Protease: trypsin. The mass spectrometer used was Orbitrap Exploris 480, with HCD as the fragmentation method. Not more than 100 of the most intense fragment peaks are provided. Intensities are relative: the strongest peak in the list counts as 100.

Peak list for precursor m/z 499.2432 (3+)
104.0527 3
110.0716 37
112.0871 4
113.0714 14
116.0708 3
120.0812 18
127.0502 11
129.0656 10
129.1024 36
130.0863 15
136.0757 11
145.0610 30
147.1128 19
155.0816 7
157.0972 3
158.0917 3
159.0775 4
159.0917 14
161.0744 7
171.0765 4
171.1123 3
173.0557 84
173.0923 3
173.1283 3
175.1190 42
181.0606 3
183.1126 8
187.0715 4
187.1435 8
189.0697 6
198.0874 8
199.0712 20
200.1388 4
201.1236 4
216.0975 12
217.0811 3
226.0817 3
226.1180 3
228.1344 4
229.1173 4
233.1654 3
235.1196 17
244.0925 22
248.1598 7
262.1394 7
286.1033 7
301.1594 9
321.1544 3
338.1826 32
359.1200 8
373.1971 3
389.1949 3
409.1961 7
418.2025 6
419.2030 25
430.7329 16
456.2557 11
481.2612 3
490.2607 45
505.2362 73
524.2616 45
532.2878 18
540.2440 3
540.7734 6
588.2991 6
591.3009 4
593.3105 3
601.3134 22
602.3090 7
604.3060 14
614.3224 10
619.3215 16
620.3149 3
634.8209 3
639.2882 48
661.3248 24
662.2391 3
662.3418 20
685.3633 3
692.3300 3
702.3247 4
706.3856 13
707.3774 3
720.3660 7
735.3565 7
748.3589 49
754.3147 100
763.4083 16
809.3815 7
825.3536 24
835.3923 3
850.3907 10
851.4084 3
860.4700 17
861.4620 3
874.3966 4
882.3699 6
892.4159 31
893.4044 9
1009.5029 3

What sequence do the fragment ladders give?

A precursor at m/z 499.2432 with charge 3+ means a neutral mass of 1494.708 Da.

From a start of water plus a proton (19.018), the y ions read from the C-terminal end:
y1 175.1190: +156.1012 = R
y3 418.2025: +243.0835 = possibly D + Q, or E + N, or G + W (order not shown)
y4 505.2362: +87.0337 = S
y5 604.3060: +99.0698 = V
y6 661.3248: +57.0188 = G
Remainder from the last y ion to MH+: 834.39 = an open gap

b-ion series, N-terminus onward, starting at 1.007 (a proton):
b(n) 419.2030: +418.1957 = an open gap
b(n) 532.2878: +113.0848 = L/I
b(n) 619.3215: +87.0337 = S
b(n) 748.3589: +129.0374 = E
b(n) 835.3923: +87.0334 = S
b(n) 892.4159: +57.0236 = G

The steps fix [gap 418.1957]LSESGVS[gap 243.0835]R, where a mass stands for residues that they leave open. Mass does not tell L from I, so L stands for either.

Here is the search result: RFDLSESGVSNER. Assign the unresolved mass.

418.1957 Da is RFD, whose residues add up to 418.196.
243.0835 Da is NE, whose residues add up to 243.086.
Its calculated mass is 1494.706 Da, and the precursor gives 1494.708.

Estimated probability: 0.99
Marked peaks: 505.24 y4+ | 748.36 b6+ | 175.12 y1+ | 892.42 b8+ | 419.20 b3+ | 661.32 y6+ | 601.31 b5-H2O+ | 532.29 b4+ | 120.08 imm F | 619.32 b5+ | 604.31 y5+ | 301.16 b5-H2O++ | 720.37 a6+ | 409.20 b7-H2O++ | 418.20 y3+ | 874.40 b8-H2O+ | 112.09 imm R-NH3 | 835.39 b7+ | 158.09 y1-NH3+
Probable co-eluting peptide: DGADDWYR [z=2] - 173.06 b2+ | 244.09 b3+ | 338.18 y2+ | 359.12 b4+ | 524.26 y3+ | 639.29 y4+ | 754.31 y5+ | 825.35 y6+ | 882.37 y7+